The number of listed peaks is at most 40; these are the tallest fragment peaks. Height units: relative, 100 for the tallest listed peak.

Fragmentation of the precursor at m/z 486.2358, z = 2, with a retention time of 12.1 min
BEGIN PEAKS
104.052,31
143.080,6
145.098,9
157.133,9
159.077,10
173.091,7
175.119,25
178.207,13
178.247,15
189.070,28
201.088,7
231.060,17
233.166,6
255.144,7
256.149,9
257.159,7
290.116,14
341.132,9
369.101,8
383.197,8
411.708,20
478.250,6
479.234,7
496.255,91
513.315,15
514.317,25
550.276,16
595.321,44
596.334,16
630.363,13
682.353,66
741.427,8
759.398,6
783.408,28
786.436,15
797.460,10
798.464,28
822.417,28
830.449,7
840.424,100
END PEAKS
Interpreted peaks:
m/z 175.119: y1 +R
m/z 496.255: y4 +GTY
m/z 595.321: y5 +V
m/z 682.353: y6 +S
m/z 783.408: y7 +T
m/z 840.424: y8 +G
m/z 189.070: b2 +MG
m/z 290.116: b3 +T
m/z 383.197: y7-H2O²⁺
m/z 822.417: y8-H2O
m/z 411.708: y8-H2O²⁺
m/z 159.077: int. GT
m/z 104.052: imm M
Peptide matches:
  MGTSVGTYR	very strong
Modified residues: none
Monoisotopic mass: 970.4542 Da
Explained intensity: 62%
Backbone bonds with an ion: 6 of 8
From protein: Uncharacterized protein (I4F81_005124, A0ACC3BXY6)
Order not shown by the fragments: G6-Y8

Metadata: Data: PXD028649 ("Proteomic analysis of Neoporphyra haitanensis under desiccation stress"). The sample was prepared from Pyropia haitanensis. Recorded for this sample: material: thalli; treatment: hydrated (control). Digestion: trypsin. Acquired on Orbitrap Fusion Lumos with HCD.